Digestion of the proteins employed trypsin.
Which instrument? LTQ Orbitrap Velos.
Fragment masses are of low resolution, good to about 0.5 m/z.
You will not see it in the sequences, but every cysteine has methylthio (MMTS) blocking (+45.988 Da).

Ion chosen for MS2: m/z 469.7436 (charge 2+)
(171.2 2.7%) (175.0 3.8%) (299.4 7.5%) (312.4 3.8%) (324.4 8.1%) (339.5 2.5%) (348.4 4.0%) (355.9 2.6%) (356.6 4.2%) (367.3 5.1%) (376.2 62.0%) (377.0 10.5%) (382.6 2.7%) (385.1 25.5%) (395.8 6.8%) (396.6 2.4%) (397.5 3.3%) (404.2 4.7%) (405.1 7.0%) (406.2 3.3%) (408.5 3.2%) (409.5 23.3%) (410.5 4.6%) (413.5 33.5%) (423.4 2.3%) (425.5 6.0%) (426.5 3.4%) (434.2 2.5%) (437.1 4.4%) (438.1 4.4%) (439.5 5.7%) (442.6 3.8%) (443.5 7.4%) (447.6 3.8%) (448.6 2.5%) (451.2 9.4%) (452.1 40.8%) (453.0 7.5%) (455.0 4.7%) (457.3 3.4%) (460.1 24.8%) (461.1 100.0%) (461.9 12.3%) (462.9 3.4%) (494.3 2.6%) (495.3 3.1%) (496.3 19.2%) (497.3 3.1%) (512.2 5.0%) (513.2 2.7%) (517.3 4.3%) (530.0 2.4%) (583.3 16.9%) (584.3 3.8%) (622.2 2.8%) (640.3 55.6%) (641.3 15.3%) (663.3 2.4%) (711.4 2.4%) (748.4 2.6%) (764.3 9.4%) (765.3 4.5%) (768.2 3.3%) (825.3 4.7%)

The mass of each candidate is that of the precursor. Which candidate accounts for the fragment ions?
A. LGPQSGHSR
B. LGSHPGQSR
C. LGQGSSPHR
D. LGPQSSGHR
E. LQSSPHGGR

LGQGSSPHR, choice C.

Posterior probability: 0.99
Marked peaks: 175.0 is y1 +R; 409.5 is y3 +PH; 496.3 is y4 +S; 583.3 is y5 +S; 640.3 is y6 +G; 385.1 is y7^2+ +Q; 825.3 is y8 +G; 413.5 is y8^2+; 171.2 is b2 +LG; 764.3 is b8; 512.2 is b6-18; 461.1 is parent-18^2+; 410.5 is y3 isotope; 497.3 is y4 isotope; 584.3 is y5 isotope; 641.3 is y6 isotope; 765.3 is b8 isotope